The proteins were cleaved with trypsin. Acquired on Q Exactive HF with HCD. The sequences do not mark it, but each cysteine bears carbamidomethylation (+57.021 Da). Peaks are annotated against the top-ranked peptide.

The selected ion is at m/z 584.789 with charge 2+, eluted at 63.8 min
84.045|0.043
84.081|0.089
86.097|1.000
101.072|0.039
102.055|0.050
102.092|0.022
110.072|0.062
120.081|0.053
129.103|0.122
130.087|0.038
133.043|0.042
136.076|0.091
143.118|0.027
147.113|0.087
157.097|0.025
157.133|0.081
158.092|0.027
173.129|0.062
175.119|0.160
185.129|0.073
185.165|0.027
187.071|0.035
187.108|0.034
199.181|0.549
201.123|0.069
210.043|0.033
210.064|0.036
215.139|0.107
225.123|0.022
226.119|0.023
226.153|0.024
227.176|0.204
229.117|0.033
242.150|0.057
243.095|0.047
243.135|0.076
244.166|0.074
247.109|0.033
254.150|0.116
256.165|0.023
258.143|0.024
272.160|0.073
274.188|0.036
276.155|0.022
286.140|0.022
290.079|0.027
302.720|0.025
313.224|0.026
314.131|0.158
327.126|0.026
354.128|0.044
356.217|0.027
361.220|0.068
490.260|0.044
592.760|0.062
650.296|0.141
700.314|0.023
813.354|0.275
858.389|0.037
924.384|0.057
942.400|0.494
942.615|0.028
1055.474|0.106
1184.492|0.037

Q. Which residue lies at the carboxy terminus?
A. Residue: arginine (R).

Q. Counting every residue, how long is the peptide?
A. Residue count: 9.

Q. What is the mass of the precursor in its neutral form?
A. The expression (m/z − 1.00728) × 2 evaluates to 1167.563 Da.

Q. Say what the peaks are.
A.
mz,ion
86.097,imm. L/I
199.181,a2
942.400,y7
813.354,y6
227.176,b2
175.119,y1
650.296,y5
215.139,LE-CO internal
1055.474,y8
136.076,imm. Y
243.135,LE internal
361.220,y3
924.384,y7-H2O
102.055,imm. E
490.260,y4
84.045,imm. E-H2O
133.043,imm. C(cam)
274.188,y2
187.108,SV internal
356.217,b3
290.079,CE internal
158.092,y1-NH3
225.123,LE-H2O internal

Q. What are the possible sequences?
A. ILEYCESVR (prob. 99%)